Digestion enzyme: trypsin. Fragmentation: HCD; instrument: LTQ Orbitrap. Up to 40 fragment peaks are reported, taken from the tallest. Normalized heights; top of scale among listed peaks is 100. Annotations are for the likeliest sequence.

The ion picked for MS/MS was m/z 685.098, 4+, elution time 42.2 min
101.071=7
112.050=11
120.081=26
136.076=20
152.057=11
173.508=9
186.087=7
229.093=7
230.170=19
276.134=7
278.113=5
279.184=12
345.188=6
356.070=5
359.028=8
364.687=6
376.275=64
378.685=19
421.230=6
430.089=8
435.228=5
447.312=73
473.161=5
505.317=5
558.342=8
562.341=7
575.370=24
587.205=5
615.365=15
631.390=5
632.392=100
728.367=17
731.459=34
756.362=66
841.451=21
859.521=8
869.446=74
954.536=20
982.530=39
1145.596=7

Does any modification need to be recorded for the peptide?
Yes, a TMT 6/10/11-plex tag on K22.

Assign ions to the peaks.
376.275: y1 +K[+229.1629] | 447.312: y2 +A | 575.370: y3 +Q | 632.392: y4 +G | 731.459: y5 +V | 859.521: y6 +Q | 345.188: b3 +TSR | 756.362: b7 | 378.685: b7²⁺ | 869.446: b8 +I | 435.228: b8²⁺ | 982.530: b9 +I | 1145.596: b10 +Y | 558.342: y3-NH3 | 615.365: y4-NH3 | 728.367: a7 | 841.451: a8 | 954.536: a9 | 186.087: internal NA | 229.093: internal NN | 276.134: internal FQ | 278.113: internal YN | 473.161: internal NNED | 101.071: Q immonium | 120.081: F immonium | 136.076: Y immonium | 230.170: intact tag

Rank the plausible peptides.
TSRPENAIIYNNNEDFQVGQAK[+229.1629]
Assignment confidence: almost certain, 99%

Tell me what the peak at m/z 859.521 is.
Assignment for m/z 859.521: y6, i.e. the last 6 residues (QVGQAK), charge 1+.

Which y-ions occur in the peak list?
y1, y2, y3, y4, y5 and y6.